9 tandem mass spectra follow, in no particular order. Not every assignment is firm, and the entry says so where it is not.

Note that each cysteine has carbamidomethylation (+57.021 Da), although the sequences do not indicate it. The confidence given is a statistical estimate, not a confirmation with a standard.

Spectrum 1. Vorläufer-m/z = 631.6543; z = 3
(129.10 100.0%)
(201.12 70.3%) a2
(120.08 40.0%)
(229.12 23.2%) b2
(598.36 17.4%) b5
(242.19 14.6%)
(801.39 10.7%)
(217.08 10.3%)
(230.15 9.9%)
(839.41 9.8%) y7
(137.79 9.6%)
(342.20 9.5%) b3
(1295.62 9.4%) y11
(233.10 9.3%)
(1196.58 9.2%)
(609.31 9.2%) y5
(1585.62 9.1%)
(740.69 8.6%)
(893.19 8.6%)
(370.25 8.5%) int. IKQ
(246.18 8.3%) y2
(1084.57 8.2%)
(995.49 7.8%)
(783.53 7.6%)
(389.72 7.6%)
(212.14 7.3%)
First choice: DIIKQPMDLETMMTKV (90%)
Formula: C81H141N19O26S3; Error: -2.5 ppm; Organism: Trichoplusia ni; Observed mass: 1891.941 Da

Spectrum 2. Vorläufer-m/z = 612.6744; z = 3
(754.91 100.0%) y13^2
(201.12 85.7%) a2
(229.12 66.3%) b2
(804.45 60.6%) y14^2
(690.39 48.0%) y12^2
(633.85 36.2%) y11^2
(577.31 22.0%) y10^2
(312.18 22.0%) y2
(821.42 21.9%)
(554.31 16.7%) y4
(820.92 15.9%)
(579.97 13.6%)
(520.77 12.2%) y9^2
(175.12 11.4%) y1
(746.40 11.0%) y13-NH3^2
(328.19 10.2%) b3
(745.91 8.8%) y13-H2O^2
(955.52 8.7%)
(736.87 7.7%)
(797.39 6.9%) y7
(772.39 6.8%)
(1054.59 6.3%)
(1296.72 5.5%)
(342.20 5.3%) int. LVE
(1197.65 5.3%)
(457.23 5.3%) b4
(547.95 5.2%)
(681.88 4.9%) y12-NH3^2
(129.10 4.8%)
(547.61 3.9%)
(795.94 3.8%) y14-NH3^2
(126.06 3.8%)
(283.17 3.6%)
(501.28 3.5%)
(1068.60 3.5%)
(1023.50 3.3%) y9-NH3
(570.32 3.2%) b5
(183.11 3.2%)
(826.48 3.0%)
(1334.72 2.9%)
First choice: DLVELLLSRGADIEHR (90%)
Formula: C79H134N24O26; Error: +6.1 ppm; Organism: Trichoplusia ni; Observed mass: 1835.001 Da

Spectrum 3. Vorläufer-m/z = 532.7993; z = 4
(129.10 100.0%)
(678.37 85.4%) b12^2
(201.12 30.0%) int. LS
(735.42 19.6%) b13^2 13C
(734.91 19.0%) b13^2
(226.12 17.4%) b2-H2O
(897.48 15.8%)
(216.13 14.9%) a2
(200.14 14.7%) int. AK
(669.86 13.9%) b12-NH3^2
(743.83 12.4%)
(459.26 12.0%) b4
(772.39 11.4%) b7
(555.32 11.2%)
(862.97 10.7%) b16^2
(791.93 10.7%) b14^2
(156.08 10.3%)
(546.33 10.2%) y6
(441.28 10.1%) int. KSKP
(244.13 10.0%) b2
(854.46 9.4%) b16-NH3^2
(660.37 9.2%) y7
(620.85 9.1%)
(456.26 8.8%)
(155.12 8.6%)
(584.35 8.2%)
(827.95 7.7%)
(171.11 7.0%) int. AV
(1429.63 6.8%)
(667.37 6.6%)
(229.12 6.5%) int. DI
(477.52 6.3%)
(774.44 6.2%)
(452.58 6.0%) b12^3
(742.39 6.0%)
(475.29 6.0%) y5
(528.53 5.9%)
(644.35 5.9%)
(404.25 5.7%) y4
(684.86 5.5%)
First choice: DKSKPTDIRLSNINAAKAVS (90%)
Formula: C90H158N28O31; Error: +1.6 ppm; Organism: Trichoplusia ni; Observed mass: 2127.168 Da

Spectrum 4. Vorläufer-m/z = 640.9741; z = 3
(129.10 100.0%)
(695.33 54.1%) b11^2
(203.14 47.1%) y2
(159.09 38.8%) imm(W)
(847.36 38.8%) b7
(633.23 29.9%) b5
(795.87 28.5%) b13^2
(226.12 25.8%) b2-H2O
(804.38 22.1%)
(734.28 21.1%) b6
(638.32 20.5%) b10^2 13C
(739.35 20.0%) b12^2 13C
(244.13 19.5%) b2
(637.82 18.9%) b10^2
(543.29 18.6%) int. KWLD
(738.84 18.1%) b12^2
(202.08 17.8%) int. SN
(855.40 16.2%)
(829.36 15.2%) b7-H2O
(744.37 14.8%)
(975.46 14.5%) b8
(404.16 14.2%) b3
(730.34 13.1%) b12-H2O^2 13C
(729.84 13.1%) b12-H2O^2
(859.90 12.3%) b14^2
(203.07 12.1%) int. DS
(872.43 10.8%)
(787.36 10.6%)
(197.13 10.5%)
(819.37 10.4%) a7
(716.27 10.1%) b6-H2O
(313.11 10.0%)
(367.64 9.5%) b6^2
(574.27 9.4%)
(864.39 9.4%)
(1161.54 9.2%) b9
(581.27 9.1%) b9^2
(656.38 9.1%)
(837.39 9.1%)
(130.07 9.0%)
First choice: DKCNDTIKWLDSNQLA (99%)
Formula: C81H129N23O29S; Error: -2.2 ppm; Observed mass: 1919.900 Da

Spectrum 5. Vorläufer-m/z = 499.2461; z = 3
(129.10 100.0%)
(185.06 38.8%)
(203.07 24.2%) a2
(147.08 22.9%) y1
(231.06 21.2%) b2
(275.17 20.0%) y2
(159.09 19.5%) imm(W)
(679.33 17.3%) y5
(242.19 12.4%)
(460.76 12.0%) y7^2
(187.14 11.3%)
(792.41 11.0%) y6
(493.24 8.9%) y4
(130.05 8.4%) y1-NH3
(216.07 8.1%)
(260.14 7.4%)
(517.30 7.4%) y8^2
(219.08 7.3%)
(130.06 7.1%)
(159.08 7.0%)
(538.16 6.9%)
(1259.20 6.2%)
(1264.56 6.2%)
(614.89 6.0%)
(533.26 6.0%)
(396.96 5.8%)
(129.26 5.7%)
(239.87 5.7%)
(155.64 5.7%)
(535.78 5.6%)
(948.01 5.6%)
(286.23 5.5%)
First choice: DDMTLKIWSMKQ (99%)
Formula: C65H106N16O20S2; Error: -3.1 ppm; Organism: Trichoplusia ni; Observed mass: 1494.716 Da

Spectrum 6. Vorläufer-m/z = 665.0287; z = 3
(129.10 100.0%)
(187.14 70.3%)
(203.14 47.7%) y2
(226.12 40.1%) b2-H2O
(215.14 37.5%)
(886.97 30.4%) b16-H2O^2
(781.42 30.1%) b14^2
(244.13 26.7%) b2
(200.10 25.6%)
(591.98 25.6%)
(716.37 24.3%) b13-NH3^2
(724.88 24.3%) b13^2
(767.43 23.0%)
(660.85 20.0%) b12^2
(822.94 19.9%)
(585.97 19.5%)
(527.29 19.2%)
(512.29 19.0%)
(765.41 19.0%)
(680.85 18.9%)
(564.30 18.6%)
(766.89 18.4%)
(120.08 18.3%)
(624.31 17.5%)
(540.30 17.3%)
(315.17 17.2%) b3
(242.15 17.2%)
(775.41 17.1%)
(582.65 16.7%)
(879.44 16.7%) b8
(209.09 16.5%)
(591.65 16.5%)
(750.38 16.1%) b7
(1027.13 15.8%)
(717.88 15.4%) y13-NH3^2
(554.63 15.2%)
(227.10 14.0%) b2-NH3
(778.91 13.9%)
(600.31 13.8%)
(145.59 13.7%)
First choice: DKAINAHEEKIAQLQTLA (90%)
Formula: C86H145N25O29; Error: +0.1 ppm; Organism: Trichoplusia ni; Observed mass: 1992.064 Da

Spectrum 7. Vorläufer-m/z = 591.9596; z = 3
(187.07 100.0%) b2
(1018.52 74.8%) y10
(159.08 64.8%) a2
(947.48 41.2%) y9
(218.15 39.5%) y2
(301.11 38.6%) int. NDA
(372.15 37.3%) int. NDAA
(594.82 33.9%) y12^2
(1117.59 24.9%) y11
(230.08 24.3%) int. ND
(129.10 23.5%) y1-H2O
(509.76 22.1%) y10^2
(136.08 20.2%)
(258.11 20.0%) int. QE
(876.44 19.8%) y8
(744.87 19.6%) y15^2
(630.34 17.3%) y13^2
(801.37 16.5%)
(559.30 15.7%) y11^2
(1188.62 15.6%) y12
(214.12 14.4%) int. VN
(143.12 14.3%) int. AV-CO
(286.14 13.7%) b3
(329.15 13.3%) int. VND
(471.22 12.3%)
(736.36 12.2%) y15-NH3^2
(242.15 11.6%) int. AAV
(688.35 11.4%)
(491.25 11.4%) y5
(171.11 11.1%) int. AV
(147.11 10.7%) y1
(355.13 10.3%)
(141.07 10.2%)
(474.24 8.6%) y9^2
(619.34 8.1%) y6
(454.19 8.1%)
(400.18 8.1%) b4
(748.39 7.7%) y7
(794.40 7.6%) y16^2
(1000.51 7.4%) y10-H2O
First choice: DAVNDAAVAAQEKASDAK (99%)
Formula: C72H120N22O30; Error: +1.6 ppm; Organism: Trichoplusia ni; Observed mass: 1772.857 Da

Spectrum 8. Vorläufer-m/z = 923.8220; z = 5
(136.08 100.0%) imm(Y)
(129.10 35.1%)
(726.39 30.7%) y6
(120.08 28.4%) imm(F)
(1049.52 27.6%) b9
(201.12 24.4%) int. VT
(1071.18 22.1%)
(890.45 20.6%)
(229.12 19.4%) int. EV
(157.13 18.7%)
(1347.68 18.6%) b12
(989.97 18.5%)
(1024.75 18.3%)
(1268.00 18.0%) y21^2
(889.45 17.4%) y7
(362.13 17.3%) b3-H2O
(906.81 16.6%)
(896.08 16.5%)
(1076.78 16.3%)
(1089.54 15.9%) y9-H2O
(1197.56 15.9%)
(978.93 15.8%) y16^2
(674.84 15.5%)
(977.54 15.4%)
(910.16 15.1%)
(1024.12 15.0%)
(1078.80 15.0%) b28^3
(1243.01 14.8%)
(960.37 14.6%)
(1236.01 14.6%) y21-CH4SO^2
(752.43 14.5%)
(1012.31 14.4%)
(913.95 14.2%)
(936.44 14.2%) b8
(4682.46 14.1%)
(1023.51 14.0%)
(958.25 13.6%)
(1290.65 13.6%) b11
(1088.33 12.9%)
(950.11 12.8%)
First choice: DTYAEVTRLLQGYVENEVDM(+15.99)NSDGTCKENCAFYTLAERH (60%)
Observed mass: 4614.074 Da

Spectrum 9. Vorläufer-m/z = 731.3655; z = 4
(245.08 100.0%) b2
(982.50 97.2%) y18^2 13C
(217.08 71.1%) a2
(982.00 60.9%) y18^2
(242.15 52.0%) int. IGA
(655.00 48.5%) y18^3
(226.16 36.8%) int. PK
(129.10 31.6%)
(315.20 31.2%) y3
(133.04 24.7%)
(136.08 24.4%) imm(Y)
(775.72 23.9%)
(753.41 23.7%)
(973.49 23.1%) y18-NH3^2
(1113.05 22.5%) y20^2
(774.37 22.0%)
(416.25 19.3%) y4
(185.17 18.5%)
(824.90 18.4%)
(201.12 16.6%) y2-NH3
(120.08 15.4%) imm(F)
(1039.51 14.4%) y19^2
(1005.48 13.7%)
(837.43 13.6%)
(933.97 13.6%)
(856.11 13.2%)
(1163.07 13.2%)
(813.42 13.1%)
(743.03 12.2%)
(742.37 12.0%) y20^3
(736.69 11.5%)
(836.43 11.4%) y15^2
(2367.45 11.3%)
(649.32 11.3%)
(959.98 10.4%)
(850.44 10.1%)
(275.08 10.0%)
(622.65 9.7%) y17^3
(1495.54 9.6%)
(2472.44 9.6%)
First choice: DEIGALVFDPGHHSLRVGYAQEDTPKA (90%)
Formula: C129H196N36O42; Error: +0.7 ppm; Organism: Trichoplusia ni; Observed mass: 2921.433 Da

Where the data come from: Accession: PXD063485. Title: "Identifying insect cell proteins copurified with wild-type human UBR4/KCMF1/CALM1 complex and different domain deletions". Material from Trichoplusia ni was analysed. The sample: strain: High Five cells; material: purified recombinant human UBR4/KCMF1/CALM1 complex with copurified insect proteins; extract: HisTrap affinity and size-exclusion purification. Enzyme used for proteolysis: Asp-N. Fragmentation was carried out by HCD, with Orbitrap Exploris 480 as the instrument.